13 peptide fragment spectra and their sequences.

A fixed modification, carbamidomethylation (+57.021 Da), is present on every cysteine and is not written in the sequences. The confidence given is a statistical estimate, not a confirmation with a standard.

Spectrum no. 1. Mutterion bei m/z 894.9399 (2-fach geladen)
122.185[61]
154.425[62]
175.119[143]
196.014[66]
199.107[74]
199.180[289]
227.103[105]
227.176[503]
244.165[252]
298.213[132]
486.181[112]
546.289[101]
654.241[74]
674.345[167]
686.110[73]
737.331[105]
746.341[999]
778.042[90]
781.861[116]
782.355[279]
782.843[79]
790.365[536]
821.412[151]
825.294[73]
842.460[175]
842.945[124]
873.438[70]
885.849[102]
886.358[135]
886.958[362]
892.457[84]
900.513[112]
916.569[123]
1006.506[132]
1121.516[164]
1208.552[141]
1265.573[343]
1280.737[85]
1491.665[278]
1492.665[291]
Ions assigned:
244.165: y2
546.289: y5
674.345: y6
821.412: y7
892.457: y8
1006.506: y9
1121.516: y10
1208.552: y11
1265.573: y12
1491.665: y14
746.341: y14++
781.861: y15++
227.176: b2
298.213: b3
737.331: y14-H2O++
199.180: a2
199.107: internal PE-CO
227.103: internal PE
486.181: internal PEGSD
1492.665: y14 M+1
Leading candidate: ILAPEGSDNAFQTSNPK (prob. 99%)
Chemical formula: C77H121N21O28
Explained intensity: 62%

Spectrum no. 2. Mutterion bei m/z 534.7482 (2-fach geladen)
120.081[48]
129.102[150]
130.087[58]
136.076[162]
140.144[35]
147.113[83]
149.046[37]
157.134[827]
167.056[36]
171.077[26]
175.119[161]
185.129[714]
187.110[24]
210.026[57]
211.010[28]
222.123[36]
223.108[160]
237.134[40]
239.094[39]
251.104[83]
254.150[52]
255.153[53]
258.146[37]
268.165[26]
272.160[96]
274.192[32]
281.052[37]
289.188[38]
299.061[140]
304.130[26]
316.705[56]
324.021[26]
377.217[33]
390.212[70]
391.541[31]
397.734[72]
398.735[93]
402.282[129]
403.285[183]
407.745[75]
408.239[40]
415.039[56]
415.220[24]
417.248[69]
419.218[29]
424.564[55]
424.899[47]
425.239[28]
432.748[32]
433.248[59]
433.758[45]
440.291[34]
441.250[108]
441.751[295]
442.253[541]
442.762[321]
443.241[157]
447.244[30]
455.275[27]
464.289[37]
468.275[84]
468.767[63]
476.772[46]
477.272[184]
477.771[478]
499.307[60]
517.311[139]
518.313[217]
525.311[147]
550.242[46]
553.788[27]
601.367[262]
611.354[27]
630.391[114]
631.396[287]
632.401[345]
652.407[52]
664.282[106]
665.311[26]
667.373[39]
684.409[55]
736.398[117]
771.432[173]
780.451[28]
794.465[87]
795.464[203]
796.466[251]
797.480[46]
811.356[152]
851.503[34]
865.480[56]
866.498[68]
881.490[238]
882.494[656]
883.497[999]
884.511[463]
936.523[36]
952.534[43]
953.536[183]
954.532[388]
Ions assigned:
175.119: y1
390.212: y4
550.242: y5
664.282: y6
811.356: y7
258.146: b3
120.081: imm. F
Leading candidate: SGIFNCGTGR (prob. 90%)
Chemical formula: C43H69N15O15S
Explained intensity: 5%

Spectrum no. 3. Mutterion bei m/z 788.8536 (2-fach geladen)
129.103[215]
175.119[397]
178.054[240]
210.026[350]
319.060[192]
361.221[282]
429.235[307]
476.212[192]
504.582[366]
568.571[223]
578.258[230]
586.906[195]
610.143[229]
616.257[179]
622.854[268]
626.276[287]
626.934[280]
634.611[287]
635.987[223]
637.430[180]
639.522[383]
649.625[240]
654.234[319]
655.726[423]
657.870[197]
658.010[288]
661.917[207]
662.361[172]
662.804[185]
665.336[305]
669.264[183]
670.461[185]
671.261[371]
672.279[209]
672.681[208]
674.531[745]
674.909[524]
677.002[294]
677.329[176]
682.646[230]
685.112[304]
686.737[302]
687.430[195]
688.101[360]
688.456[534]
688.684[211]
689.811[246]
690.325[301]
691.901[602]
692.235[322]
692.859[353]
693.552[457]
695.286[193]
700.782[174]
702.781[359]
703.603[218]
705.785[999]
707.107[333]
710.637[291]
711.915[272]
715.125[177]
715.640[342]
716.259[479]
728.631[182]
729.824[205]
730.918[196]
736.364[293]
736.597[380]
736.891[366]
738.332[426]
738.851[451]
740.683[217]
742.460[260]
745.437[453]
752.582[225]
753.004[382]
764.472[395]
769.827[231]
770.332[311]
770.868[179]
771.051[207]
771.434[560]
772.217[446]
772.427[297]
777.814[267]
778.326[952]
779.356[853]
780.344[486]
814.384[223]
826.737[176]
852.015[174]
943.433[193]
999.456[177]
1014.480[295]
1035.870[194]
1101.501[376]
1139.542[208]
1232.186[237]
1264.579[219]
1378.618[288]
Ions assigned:
578.258: y5
677.329: y6
814.384: y7
943.433: y8
1014.480: y9
1101.501: y10
1264.579: y11
1378.618: y12
689.811: y12++
738.332: y13++
476.212: b4
999.456: b9
129.103: y1-H2O
729.824: y13-NH3++
780.344: parent-NH3++
Leading candidate: TPNYSAEHVAACEK (prob. 90%)
Chemical formula: C66H101N19O24S
Explained intensity: 13%

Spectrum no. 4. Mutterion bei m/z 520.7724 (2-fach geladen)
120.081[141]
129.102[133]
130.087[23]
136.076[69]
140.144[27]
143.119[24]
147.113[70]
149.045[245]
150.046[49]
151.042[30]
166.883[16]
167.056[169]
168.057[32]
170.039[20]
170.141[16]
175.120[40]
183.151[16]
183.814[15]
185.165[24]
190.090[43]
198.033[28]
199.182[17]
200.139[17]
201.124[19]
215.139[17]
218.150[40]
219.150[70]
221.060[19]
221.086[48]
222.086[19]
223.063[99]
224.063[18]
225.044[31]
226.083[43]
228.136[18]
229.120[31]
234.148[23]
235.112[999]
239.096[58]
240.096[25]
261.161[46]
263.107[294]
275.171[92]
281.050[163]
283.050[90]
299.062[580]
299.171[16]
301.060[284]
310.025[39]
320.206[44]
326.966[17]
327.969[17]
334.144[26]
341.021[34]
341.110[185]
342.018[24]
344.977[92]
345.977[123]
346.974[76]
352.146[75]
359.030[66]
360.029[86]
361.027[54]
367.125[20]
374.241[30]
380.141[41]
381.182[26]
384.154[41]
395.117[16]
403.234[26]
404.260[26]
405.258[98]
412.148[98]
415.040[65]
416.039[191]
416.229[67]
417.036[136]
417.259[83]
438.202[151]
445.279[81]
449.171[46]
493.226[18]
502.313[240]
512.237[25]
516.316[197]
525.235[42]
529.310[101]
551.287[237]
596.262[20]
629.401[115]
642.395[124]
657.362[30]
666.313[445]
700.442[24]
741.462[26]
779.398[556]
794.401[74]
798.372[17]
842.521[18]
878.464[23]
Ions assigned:
147.113: y1
218.150: y2
275.171: y3
374.241: y4
445.279: y5
516.316: y6
629.401: y7
700.442: y8
226.083: b2
341.110: b3
412.148: b4
525.235: b5
129.102: y1-H2O
130.087: y1-NH3
200.139: y2-H2O
201.124: y2-NH3
395.117: b4-NH3
384.154: a4
Leading candidate: [Gln->pyro-Glu]-QNDALAAVGAK (prob. 90%)
Chemical formula: C44H73N13O16
Explained intensity: 14%

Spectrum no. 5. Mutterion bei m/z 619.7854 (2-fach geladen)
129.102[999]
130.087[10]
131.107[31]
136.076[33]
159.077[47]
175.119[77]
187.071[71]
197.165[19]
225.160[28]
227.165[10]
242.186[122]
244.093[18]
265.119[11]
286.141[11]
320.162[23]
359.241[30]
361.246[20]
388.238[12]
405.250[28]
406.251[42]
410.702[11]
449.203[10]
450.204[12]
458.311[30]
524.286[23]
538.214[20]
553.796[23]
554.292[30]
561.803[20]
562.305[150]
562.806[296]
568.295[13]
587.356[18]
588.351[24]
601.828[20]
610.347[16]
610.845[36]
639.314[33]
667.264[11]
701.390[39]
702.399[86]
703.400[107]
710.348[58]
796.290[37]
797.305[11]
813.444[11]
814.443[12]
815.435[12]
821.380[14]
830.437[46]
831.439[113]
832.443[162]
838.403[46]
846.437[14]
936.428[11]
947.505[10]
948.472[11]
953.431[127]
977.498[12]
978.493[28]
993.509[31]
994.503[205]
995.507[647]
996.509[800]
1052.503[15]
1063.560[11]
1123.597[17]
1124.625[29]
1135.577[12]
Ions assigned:
175.119: y1
524.286: y4
639.314: y5
320.162: y5++
710.348: y6
838.403: y7
953.431: y8
1052.503: y9
187.071: b2
286.141: b3
821.380: y7-NH3
410.702: y7-H2O++
159.077: a2
136.076: imm. Y
Leading candidate: DAVDQADSYVR (prob. 90%)
Chemical formula: C51H79N15O21
Explained intensity: 11%

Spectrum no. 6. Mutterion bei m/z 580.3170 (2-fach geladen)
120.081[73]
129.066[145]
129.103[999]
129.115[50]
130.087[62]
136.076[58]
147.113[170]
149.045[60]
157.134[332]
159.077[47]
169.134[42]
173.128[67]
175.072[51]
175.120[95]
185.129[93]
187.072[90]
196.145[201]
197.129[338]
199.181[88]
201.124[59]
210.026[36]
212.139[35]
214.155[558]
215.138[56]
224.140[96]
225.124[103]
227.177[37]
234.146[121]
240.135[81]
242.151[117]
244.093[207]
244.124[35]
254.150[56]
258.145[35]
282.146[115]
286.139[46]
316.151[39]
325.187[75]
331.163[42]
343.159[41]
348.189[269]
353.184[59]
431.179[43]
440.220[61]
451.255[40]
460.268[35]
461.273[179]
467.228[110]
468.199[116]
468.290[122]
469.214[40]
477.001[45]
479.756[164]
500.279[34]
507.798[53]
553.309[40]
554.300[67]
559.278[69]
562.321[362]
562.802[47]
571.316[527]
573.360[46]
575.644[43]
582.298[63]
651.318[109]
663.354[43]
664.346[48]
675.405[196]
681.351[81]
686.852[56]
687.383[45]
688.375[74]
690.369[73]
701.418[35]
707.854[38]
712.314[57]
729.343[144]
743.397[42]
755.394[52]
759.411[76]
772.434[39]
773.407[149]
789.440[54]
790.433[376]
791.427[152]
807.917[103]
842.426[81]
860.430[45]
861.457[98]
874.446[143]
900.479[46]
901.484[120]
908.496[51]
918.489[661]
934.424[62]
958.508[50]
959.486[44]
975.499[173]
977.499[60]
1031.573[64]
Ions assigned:
147.113: y1
234.146: y2
348.189: y3
461.273: y4
562.321: y5
675.405: y6
790.433: y7
918.489: y9
1031.573: y10
242.151: b2
129.103: y1-H2O
130.087: y1-NH3
331.163: y3-NH3
773.407: y7-NH3
900.479: y9-H2O
224.140: b2-H2O
225.124: b2-NH3
282.146: b3-NH3
353.184: b4-NH3
467.228: b5-H2O
681.351: b7-H2O
214.155: a2
571.316: parent-H2O++
129.066: internal GA
159.077: internal AD-CO
187.072: internal AD
197.129: internal LT-H2O
215.138: internal LT
244.093: internal GAD
Leading candidate: QIGADLTINSK (prob. 99%)
Chemical formula: C49H86N14O18
Explained intensity: 56%

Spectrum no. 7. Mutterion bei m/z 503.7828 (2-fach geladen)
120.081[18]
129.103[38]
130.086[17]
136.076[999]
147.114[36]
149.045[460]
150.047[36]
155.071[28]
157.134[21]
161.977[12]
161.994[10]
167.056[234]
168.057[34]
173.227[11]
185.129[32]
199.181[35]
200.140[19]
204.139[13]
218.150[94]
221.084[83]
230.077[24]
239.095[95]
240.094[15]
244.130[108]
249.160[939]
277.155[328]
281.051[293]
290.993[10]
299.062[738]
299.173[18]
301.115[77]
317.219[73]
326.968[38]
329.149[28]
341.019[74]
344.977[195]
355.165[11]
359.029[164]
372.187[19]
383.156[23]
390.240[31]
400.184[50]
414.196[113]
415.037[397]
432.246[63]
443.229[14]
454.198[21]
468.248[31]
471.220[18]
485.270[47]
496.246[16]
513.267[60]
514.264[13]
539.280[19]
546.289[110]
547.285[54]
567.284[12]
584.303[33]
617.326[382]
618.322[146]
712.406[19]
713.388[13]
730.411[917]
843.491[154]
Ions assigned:
147.114: y1
218.150: y2
317.219: y3
432.246: y4
546.289: y5
617.326: y6
730.411: y7
843.491: y8
277.155: b2
390.240: b3
129.103: y1-H2O
130.086: y1-NH3
200.140: y2-H2O
712.406: y7-H2O
713.388: y7-NH3
249.160: a2
157.134: internal LA-CO
185.129: internal LA
230.077: internal ND
299.173: internal LAN
301.115: internal AND
329.149: internal NDV
400.184: internal ANDV
414.196: internal LAND
136.076: imm. Y
Leading candidate: YLLANDVAK (prob. 99%)
Chemical formula: C46H75N11O14
Explained intensity: 56%

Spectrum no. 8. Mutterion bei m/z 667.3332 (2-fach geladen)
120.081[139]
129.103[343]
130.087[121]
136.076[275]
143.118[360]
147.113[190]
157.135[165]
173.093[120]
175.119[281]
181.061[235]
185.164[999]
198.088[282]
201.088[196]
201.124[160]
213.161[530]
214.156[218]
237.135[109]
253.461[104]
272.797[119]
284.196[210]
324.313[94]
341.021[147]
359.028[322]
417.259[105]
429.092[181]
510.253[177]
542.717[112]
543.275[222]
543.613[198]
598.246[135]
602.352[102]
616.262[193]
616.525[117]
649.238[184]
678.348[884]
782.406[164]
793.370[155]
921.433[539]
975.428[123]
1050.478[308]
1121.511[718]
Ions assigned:
147.113: y1
510.253: y4
678.348: y6
793.370: y7
921.433: y9
1050.478: y10
1121.511: y11
213.161: b2
284.196: b3
129.103: y1-H2O
130.087: y1-NH3
185.164: a2
173.093: internal AE-CO
201.088: internal AE
136.076: imm. Y
Leading candidate: LVAEGADPAYAEK (prob. 99%)
Chemical formula: C59H92N14O21
Explained intensity: 56%

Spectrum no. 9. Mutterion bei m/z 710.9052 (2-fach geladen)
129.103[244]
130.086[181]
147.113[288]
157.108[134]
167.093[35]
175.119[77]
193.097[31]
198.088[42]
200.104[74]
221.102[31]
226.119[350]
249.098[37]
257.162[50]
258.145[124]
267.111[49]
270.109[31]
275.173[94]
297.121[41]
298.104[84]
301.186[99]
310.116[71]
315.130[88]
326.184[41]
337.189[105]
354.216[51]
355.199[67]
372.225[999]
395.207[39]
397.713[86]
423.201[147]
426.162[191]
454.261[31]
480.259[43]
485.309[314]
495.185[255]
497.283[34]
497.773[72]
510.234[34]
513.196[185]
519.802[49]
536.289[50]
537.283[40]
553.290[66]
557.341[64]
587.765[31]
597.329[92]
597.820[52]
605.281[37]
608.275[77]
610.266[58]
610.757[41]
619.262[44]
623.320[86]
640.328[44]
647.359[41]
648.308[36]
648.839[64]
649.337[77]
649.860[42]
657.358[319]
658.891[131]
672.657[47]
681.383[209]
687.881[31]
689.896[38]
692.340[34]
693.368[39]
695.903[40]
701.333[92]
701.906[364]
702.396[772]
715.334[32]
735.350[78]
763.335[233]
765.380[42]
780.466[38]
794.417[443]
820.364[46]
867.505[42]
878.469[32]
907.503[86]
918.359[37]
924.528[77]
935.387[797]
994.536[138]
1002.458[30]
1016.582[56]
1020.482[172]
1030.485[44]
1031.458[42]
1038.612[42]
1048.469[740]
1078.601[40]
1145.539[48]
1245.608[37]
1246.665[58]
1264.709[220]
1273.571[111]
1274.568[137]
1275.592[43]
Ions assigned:
175.119: y1
1264.709: y14
497.283: b5
780.466: b8
867.505: b9
924.528: b10
1078.601: b12
157.108: y1-H2O
326.184: y3-NH3
537.283: y6-NH3
623.320: y7-H2O
480.259: b5-NH3
907.503: b10-NH3
701.906: parent-H2O++
702.396: parent-NH3++
Leading candidate: RPVSGAVLSGPGPAR (prob. 99%)
Chemical formula: C61H105N21O18
Explained intensity: 17%

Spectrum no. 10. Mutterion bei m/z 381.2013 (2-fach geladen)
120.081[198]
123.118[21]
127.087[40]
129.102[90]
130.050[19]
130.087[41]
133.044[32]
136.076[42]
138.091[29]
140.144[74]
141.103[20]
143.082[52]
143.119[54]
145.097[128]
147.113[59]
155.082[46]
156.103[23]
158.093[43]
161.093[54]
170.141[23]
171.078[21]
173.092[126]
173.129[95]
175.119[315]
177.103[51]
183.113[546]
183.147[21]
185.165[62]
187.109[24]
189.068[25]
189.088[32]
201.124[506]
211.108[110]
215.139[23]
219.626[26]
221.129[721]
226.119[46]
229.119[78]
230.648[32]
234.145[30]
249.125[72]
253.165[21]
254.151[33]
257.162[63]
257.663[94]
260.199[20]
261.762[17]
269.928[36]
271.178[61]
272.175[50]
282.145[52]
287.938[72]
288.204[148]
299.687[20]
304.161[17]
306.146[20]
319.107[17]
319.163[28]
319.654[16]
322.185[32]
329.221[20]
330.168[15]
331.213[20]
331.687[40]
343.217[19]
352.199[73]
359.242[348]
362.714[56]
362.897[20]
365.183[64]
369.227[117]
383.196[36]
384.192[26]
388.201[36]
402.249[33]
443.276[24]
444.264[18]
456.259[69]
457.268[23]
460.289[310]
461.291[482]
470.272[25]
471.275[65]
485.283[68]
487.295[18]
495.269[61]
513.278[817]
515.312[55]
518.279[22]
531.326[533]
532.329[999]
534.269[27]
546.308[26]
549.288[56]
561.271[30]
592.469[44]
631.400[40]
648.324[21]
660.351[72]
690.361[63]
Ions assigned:
175.119: y1
272.175: y2
369.227: y3
456.259: y4
513.278: y5
660.351: y6
249.125: b2
306.146: b3
158.093: y1-NH3
352.199: y3-NH3
219.626: y4-H2O++
495.269: y5-H2O
221.129: a2
282.145: internal SPP
120.081: imm. F
Leading candidate: TFGSPPR (prob. 99%)
Chemical formula: C34H52N10O10
Explained intensity: 28%

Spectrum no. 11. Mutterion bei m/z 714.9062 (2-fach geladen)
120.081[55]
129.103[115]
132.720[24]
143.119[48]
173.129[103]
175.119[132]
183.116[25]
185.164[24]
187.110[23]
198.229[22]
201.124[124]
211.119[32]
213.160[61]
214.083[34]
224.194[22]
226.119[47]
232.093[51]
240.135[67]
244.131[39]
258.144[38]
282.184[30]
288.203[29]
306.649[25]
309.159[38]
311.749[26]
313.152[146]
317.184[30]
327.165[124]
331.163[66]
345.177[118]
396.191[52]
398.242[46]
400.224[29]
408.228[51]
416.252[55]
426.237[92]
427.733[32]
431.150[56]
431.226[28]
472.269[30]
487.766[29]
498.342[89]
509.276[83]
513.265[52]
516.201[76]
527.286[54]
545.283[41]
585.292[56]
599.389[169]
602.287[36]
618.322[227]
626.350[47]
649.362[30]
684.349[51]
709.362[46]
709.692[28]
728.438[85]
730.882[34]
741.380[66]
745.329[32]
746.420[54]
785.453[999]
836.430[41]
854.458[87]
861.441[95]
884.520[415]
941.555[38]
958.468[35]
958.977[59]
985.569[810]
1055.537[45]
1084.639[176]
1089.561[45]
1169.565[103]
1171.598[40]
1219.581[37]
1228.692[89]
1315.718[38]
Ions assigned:
175.119: y1
288.203: y2
498.342: y4
599.389: y5
728.438: y6
785.453: y7
884.520: y8
985.569: y9
1084.639: y10
1228.692: y12
1315.718: y13
201.124: b2
258.144: b3
345.177: b4
649.362: y13-H2O++
183.116: b2-H2O
240.135: b3-H2O
327.165: b4-H2O
426.237: b5-H2O
527.286: b6-H2O
626.350: b7-H2O
173.129: a2
317.184: a4
187.110: internal SV
214.083: internal SGS-H2O
226.119: internal GSV-H2O
232.093: internal SGS
244.131: internal GSV
331.163: internal SGSV
Leading candidate: LSGSVTVGETPIIR (prob. 99%)
Chemical formula: C62H109N17O21
Explained intensity: 62%

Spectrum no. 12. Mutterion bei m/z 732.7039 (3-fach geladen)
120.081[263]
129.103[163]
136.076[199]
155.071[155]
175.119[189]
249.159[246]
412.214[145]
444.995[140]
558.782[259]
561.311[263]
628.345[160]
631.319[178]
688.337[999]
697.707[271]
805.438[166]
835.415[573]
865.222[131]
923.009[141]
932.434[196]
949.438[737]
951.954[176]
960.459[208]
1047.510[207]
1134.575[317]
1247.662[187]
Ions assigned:
175.119: y1
631.319: y6
688.337: y7
835.415: y8
949.438: y9
960.459: y18++
561.311: b4
805.438: b6
1134.575: b10
1247.662: b11
932.434: y9-NH3
951.954: y18-NH3++
558.782: b10-H2O++
249.159: a2
120.081: imm. F
136.076: imm. Y
Leading candidate: IYQRPFGGQSLNFGGEQAAR (prob. 90%)
Chemical formula: C97H146N30O29
Explained intensity: 77%

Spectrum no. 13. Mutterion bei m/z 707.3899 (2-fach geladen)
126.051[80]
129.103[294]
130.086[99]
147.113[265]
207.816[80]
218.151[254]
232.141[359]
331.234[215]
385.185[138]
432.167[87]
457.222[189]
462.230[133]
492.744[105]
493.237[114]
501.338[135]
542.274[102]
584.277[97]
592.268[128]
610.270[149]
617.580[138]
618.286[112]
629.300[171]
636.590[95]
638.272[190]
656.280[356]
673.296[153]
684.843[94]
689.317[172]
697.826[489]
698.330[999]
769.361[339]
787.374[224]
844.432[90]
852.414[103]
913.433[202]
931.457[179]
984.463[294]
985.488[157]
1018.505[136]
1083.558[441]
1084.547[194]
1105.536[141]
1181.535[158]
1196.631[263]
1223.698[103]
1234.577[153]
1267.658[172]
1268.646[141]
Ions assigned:
147.113: y1
218.151: y2
331.234: y3
501.338: y5
584.277: b5
913.433: b8
457.222: b8++
984.463: b9
492.744: b9++
1083.558: b10
542.274: b10++
1196.631: b11
1267.658: b12
129.103: y1-H2O
130.086: y1-NH3
Leading candidate: NTRPDTLDAVLAK (prob. 99%)
Chemical formula: C60H104N18O21
Explained intensity: 33%

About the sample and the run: Proteins were subjected to digestion with trypsin. Instrument: LTQ Orbitrap Elite; fragmentation: HCD.